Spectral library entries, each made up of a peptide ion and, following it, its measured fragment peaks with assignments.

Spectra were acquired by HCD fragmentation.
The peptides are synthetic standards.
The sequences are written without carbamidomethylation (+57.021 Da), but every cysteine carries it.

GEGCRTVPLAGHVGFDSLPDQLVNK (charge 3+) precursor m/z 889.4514
* 101.070/4 <imm. Q>
* 110.071/100 <imm. H>
* 120.081/9 <imm. F>
* 129.102/32 <y1-H2O>
* 130.086/9 <y1-NH3>
* 136.075/8
* 147.113/10 <y1>
* 167.093/15 <int. GH-CO>
* 175.119/6
* 183.148/8 <int. PL-CO>
* 185.091/9 <int. PD-CO>
* 185.164/5
* 195.086/8 <int. GH>
* 209.092/10
* 211.143/6 <int. PL>
* 213.087/19 <int. PD>
* 226.119/19
* 230.114/19
* 237.133/5 <int. HV>
* 242.149/5 <int. QL>
* 244.128/11 <y2-NH3>
* 261.155/31 <y2>
* 266.123/6 <int. AGH>
* 274.188/5
* 282.179/4 <int. PLA>
* 341.145/51 <int. PDQ>
* 360.223/11 <y3>
* 426.231/7
* 429.200/5 <b8(2+)>
* 448.264/5
* 454.229/19 <int. LPDQ>
* 473.308/6 <y4>
* 525.303/5
* 553.292/6
* 575.328/5 <int. PLAGHV>
* 604.303/29
* 618.303/19 <b12(2+)>
* 653.836/6
* 661.272/6 <b6>
* 667.834/10 <b13(2+)>
* 668.337/14 <b13(2+) iso1>
* 696.346/11 <b14(2+)>
* 732.346/15 <a7>
* 760.340/24 <b7>
* 769.876/5 <b15(2+)>
* 813.448/13 <y7>
* 827.395/14 <b16(2+)>
* 856.912/5
* 861.904/16 <b17-H2O(2+)>
* 870.914/11 <b17(2+)>
* 913.455/8
* 918.448/6 <b18-H2O(2+)>
* 927.449/5 <b18(2+)>
* 942.478/10 <a9>
* 970.487/11 <b9>
* 971.474/5
* 1013.523/14 <a10>
* 1041.512/19 <b10>
* 1043.508/7
* 1070.539/20 <a11>
* 1098.537/71 <b11>
* 1207.614/6
* 1235.596/10 <b12>
* 1306.667/5
Estimated probability: 99%